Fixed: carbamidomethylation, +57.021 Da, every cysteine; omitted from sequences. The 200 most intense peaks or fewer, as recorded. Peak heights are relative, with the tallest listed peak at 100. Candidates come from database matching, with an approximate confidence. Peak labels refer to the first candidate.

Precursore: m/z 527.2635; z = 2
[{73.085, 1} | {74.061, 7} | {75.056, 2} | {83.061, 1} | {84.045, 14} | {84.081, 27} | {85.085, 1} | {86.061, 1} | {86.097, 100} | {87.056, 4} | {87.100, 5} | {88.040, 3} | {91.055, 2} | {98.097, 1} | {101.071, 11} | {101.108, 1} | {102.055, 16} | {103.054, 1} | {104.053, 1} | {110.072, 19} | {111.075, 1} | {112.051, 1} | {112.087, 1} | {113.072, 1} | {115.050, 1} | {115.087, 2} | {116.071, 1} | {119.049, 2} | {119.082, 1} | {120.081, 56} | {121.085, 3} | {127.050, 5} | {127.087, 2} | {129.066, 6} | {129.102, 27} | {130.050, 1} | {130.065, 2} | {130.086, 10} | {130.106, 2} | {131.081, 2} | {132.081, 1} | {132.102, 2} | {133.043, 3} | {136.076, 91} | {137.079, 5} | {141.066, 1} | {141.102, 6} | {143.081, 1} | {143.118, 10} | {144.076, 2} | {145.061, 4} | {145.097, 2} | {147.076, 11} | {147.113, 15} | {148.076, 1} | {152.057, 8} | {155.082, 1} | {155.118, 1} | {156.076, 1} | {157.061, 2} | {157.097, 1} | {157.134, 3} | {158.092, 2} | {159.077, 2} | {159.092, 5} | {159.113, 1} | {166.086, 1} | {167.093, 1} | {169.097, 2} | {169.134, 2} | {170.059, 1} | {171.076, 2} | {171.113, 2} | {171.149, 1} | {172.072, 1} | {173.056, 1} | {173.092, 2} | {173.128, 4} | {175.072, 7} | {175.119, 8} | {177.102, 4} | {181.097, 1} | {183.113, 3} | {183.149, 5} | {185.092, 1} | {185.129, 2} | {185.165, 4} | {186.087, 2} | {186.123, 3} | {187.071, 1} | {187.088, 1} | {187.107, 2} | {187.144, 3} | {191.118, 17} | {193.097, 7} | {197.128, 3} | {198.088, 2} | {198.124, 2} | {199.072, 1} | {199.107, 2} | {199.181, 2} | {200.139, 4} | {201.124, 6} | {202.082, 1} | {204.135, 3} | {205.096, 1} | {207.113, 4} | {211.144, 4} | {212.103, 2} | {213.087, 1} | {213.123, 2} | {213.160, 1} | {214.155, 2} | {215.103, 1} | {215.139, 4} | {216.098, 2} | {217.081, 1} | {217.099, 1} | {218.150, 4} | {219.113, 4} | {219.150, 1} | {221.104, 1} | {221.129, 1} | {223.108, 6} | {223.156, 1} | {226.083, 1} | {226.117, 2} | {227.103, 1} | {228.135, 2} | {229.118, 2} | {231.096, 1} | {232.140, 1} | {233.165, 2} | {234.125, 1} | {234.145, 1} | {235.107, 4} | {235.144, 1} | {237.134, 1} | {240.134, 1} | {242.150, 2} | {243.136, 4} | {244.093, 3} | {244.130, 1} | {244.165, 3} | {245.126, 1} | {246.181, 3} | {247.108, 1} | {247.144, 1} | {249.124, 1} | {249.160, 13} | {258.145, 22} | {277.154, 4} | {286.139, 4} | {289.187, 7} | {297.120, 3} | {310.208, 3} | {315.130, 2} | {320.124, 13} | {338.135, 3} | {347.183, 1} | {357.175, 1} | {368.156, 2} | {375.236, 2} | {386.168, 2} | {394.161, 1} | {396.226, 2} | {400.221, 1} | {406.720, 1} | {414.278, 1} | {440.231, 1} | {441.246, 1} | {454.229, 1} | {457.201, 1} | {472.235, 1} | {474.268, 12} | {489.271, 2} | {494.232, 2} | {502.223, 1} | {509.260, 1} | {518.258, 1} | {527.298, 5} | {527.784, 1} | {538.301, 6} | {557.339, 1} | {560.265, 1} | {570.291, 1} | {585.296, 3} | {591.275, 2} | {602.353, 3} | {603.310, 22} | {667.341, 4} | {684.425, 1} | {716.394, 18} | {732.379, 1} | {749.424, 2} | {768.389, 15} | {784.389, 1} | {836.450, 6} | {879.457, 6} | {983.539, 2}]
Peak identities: 74.061 = immonium T, 84.045 = immonium E-H2O, 84.081 = immonium K-NH3, 85.085 = immonium K-NH3 isotope, 87.056 = immonium N, 101.108 = immonium K, 102.055 = immonium E, 129.102 = y1-H2O, 130.086 = y1-NH3, 136.076 = immonium Y, 137.079 = immonium Y isotope, 147.076 = a2, 147.113 = y1, 157.061 = b2-H2O, 175.072 = b2, 244.165 = y2, 320.124 = b3-H2O, 338.135 = b3, 440.231 = y7 2+, 518.258 = precursor-H2O 2+, 602.353 = y5, 716.394 = y6, 879.457 = y7
Interpretation: SSYNEKTPK (99%)
Modifications: none | Molecular formula: C45H72N12O17 | Monoisotopic mass: 1052.5138 Da | Precursor error: -1.3 ppm | Explained intensity: 31% | Neutral mass: 1052.512 Da

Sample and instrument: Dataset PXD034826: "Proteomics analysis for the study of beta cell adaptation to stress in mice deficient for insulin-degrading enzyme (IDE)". The sample was prepared from Mus musculus. Sample details: strain: NOD; material: pancreatic islets. For digestion, trypsin was used. The instrument used was timsTOF. Multiply charged fragments may be listed at their singly charged m/z, since the data were charge-deconvoluted.